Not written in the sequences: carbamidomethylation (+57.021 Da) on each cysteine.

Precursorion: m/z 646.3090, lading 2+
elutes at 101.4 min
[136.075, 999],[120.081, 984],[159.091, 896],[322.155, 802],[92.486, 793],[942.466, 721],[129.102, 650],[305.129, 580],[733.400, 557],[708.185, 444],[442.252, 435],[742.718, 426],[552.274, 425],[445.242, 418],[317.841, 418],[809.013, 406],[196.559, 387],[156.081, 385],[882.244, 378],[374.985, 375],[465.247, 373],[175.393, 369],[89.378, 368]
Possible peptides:
- WYYNLSGFNK	very likely, 85%
Molecular formula: C63H82N14O16
Theoretical neutral mass: 1290.6033 Da
Mass error: +0.1 ppm
Share of listed intensity explained: 46%
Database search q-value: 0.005
Source protein: Cytochrome b-c1 complex subunit 7 (UQCRB, A0A0F6MX25)
Organism: Sparus aurata
Neutral mass: 1290.603 Da
Fragment matches: 120.081 = imm F, 129.102 = y1-H2O, 136.075 = imm Y, 159.091 = imm W, 322.155 = a2, 465.247 = y4, 552.274 = y5, 942.466 = y8

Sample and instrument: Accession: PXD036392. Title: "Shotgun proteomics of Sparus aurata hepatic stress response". Taxon: Sparus aurata. The sample: material: liver; trial: overcrowding; time: 54 days. Peptides were produced with trypsin as the protease. Mass spectrometer used: Q Exactive.